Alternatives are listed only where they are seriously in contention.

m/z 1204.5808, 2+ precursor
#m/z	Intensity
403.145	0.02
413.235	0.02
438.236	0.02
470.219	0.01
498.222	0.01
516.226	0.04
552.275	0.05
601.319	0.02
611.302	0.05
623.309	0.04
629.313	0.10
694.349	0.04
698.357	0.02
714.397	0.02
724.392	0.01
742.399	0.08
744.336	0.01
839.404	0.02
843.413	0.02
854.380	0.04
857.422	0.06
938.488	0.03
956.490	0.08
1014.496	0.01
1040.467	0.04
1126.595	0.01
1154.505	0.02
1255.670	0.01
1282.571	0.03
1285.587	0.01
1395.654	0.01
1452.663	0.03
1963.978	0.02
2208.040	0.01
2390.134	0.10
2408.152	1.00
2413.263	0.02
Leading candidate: ISEDALLDVGIQNWC[Carbamidomethyl]AANGYAK
Certainty: high, 99%
Modifications: carbamidomethylation on C15; Formula: C105H162N28O35S; Matched intensity: 90%; Organism: Caulobacter vibrioides; Order not fixed by the main ion series: I1-S2, E3-D4, G19-K22
Peak assignments: 403.15 (int SEDA) | 413.24 (int DALL) | 438.24 (y4) | 498.22 (b5-18) | 516.23 (b5) | 552.28 (y5) | 601.32 (a6) | 611.30 (b6-18) | 623.31 (y6) | 629.31 (b6) | 694.35 (y7) | 714.40 (a7) | 724.39 (b7-18) | 742.40 (b7) | 839.40 (b8-18) | 854.38 (y8) | 857.42 (b8) | 938.49 (b9-18) | 956.49 (b9) | 1040.47 (y9) | 1126.60 (b11) | 1154.51 (y10) | 1282.57 (y11) | 1395.65 (y12) | 1452.66 (y13) | 1963.98 (y18) | 2208.04 (y20) | 2408.15 (parent)

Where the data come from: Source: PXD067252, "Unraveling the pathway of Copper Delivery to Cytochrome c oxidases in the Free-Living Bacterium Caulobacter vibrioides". organism=Caulobacter vibrioides NA1000. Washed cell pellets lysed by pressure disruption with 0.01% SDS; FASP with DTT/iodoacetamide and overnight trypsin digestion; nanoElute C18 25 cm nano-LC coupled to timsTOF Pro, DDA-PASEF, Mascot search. Recorded for this sample: strain: NA1000; material: whole cells. Digested with trypsin. Acquisition instrument: timsTOF Pro.